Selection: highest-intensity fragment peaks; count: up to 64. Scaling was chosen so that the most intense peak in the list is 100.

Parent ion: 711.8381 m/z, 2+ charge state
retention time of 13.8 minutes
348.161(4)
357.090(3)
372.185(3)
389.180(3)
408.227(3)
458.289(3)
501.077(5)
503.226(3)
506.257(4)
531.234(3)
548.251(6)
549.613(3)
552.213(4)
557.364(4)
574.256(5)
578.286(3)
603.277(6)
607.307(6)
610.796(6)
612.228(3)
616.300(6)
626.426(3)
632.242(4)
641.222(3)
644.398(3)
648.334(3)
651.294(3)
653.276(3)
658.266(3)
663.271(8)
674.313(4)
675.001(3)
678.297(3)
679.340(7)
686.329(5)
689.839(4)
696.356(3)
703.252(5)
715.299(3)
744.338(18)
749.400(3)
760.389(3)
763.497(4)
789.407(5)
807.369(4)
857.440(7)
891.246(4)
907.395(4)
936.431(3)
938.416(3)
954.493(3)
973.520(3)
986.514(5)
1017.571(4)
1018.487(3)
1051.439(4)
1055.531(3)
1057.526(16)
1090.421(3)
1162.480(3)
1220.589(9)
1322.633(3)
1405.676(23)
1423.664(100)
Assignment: TTYAQ(+0.98)LQEENPK (confidence 0.98)
Error: -4.1 ppm | Backbone bonds with an ion: 6 of 11 | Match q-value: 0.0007 | Precursor neutral mass: 1421.662 Da | Order not shown by the fragments: A4-Q5, E9-K12
Assignments: y5 at 616.300, y7 at 857.440, y9 at 1057.526, y10 at 1220.589, y10^2 at 610.796, b6 at 679.340, b8 at 936.431, b3-18 at 348.161, b10-17 at 1162.480

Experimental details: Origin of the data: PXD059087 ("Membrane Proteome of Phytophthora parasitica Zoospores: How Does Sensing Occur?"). The sample derives from Phytophthora nicotianae. Flagella and cell bodies separated, membrane proteins enriched (Mem-PER kit), SDS-PAGE gel bands trypsin-digested, C18 desalted; nanoElute C18 Aurora column, timsTOF Pro, positive DDA-PASEF, PEAKS label-free quantification. Experimental condition: material: zoospore flagella membrane fraction; time: zoospore stage; medium: V8 liquid medium, then 2% water agar for 7 days, zoospores released in water; extract: membrane-enriched (Mem-PER), SDS-PAGE gel band in-gel tryptic digest. Digested with trypsin. The instrument in this experiment was timsTOF Pro.